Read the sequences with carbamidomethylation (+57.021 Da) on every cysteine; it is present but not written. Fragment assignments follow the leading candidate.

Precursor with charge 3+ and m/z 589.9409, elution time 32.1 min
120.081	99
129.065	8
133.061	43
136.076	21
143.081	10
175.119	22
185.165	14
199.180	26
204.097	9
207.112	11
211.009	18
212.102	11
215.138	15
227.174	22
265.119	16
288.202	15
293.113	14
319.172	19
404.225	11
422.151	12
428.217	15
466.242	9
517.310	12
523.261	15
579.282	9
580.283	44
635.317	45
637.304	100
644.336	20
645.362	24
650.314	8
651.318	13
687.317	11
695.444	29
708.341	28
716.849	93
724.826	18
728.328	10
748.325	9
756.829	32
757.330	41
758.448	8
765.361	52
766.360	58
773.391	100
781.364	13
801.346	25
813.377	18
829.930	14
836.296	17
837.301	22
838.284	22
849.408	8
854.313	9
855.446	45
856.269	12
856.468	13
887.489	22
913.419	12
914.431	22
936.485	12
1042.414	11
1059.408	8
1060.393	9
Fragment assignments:
175.119 → y1 +R
288.202 → y2 +L
651.318 → y5 +DM(+15.99)T
913.419 → y7 +FD
728.328 → y11++
756.829 → y12++ +G
813.377 → y13++ +L
143.081 → b2 +AA
428.217 → b8++
748.325 → y6-H2O
120.081 → imm F
136.076 → imm Y
757.330 → y12++ 13C
Sequence: AALGYNHQFDDM(+15.99)TLR
Confidence in the match: 99%
Intensity explained: 21%
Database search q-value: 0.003
Measured neutral mass: 1766.801 Da

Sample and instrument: Peptides were produced with trypsin as the protease. Tandem mass spectra were obtained on LTQ Orbitrap Elite by means of HCD fragmentation.